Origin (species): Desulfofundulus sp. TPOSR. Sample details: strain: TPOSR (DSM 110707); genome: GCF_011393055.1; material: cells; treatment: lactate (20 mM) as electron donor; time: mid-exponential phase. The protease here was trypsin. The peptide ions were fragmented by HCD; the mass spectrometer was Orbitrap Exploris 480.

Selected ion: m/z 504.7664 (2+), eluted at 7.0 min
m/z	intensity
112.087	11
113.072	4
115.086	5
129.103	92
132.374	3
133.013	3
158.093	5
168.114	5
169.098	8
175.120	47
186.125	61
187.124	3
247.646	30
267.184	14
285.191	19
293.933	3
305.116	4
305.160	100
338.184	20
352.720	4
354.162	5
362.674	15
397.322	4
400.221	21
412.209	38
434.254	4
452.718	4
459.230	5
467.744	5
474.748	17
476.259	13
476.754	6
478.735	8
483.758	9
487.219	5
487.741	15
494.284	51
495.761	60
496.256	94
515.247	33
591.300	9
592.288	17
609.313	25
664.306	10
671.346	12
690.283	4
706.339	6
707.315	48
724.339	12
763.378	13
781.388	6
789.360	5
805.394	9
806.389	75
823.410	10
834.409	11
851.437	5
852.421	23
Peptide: GKVDDRYR
Match probability: 99%
Alternatives: none close
Theoretical neutral mass: 1007.5148 Da
Error: +3.4 ppm
Cleavages seen: 7 of 7
Order not fixed by the main ion series: none
Peak annotations:
112.087	11	immonium R-NH3
113.072	4	n/a
115.086	5	n/a
129.103	92	n/a
132.374	3	n/a
133.013	3	n/a
158.093	5	y1-NH3
168.114	5	b2-H2O
169.098	8	b2-NH3
175.120	47	y1
186.125	61	b2
187.124	3	n/a
247.646	30	n/a
267.184	14	b3-H2O
285.191	19	b3
293.933	3	n/a
305.116	4	n/a
305.160	100	y4^2+
338.184	20	y2
352.720	4	n/a
354.162	5	y5-NH3^2+
362.674	15	y5^2+
397.322	4	n/a
400.221	21	b4
412.209	38	y6^2+
434.254	4	n/a
452.718	4	n/a
459.230	5	n/a
467.744	5	y7-NH3^2+
474.748	17	n/a
476.259	13	y7^2+
476.754	6	n/a
478.735	8	n/a
483.758	9	n/a
487.219	5	n/a
487.741	15	n/a
494.284	51	y3
495.761	60	prec-H2O^2+
496.256	94	prec-NH3^2+
515.247	33	b5
591.300	9	y4-H2O
592.288	17	y4-NH3
609.313	25	y4
664.306	10	n/a
671.346	12	b6
690.283	4	n/a
706.339	6	n/a
707.315	48	y5-NH3
724.339	12	y5
763.378	13	n/a
781.388	6	n/a
789.360	5	n/a
805.394	9	y6-H2O
806.389	75	y6-NH3
823.410	10	y6
834.409	11	b7
851.437	5	n/a
852.421	23	n/a